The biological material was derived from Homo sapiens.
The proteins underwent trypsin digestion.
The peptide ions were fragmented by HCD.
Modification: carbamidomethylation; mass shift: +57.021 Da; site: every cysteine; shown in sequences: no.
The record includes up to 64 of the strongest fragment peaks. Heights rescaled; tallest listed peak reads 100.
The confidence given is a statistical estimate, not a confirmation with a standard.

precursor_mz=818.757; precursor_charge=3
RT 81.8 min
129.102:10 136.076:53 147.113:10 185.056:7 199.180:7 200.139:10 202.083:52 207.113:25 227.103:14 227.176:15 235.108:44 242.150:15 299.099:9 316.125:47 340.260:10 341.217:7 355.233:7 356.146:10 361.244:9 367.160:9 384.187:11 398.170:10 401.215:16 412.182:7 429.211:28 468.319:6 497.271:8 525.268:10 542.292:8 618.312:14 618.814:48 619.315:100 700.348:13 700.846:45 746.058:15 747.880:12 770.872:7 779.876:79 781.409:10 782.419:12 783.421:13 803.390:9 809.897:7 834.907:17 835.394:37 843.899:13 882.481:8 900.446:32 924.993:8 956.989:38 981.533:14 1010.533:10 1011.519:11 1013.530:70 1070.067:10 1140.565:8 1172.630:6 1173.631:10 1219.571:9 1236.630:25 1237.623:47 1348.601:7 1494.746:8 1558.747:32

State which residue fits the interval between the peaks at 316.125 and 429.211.
Delta = 113.086; match: leucine or isoleucine (L/I) (residue mass 113.084).

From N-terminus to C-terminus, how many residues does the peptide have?
It has 21 residues.

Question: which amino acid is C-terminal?
Lysine, i.e. K.

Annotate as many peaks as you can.
779.876 y13++ | 1013.530 y17++ | 202.083 b2 | 316.125 b3 | 956.989 y16++ | 835.394 y14-NH3++ | 900.446 y15++ | 1558.747 y13 | 429.211 b4 | 401.215 a4 | 242.150 internal LQ | 227.176 internal IL | 981.533 y17-CH4SO++ | 843.899 y14++ | 747.880 y13-CH4SO++ | 525.268 b5-NH3 | 1070.067 y18++ | 340.260 internal ILL | 147.113 y1 | 129.102 y1-H2O | 1219.571 y10 | 299.099 b3-NH3 | 361.244 y3 | 1494.746 y13-CH4SO | 924.993 y16-CH4SO++ | 542.292 b5 | 412.182 b4-NH3 | 355.233 internal LLQ | 341.217 internal NIL | 770.872 y13-H2O++ | 199.180 internal IL-CO | 1348.601 y11 | 185.056 b2-NH3 | 468.319 internal LLLQ

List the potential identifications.
* SNNILLLQPIESDDM[+15.9949]EHKTLK (near certain, 99%)

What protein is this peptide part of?
Mitogen-activated protein kinase kinase kinase 11 (MAP3K11, Q16584), residues 244 to 264.

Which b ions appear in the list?
b2, b3, b4 and b5.

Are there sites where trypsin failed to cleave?
1, after K18.